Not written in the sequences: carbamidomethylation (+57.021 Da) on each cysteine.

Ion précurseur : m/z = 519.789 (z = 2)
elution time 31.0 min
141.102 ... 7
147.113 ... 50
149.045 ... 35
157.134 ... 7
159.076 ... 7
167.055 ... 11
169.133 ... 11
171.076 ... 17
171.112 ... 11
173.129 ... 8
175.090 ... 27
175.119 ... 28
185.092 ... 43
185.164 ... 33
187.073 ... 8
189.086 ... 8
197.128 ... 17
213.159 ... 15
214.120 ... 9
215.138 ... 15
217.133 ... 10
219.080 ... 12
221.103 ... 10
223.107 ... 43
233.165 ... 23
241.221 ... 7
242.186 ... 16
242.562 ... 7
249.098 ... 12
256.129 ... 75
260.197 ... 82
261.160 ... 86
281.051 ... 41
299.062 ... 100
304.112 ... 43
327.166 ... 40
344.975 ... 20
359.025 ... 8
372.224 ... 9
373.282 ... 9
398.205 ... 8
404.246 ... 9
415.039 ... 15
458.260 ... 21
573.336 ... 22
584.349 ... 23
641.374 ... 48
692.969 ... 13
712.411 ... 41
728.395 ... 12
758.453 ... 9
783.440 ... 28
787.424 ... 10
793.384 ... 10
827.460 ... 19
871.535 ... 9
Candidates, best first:
#1 [Acetyl]-AAAAAGPVAAAR (0.99)
PTMs: acetylation on the N-terminus
Monoisotopic mass: 1037.5618 Da
Share of listed intensity explained: 26%
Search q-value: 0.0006
Peak assignments:
mz,ion
175.119,y1
185.092,b2
214.120,internal AAA
256.129,b3
327.166,b4
398.205,b5
584.349,y6
641.374,y7
712.411,y8
783.440,y9

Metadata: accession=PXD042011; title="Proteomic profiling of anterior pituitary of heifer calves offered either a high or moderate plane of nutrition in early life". organism=Bos taurus. Experimental condition: material: anterior pituitary; time: 21 weeks of age. Proteolytic enzyme: trypsin. Note that the data were acquired on Q Exactive HF with HCD fragmentation.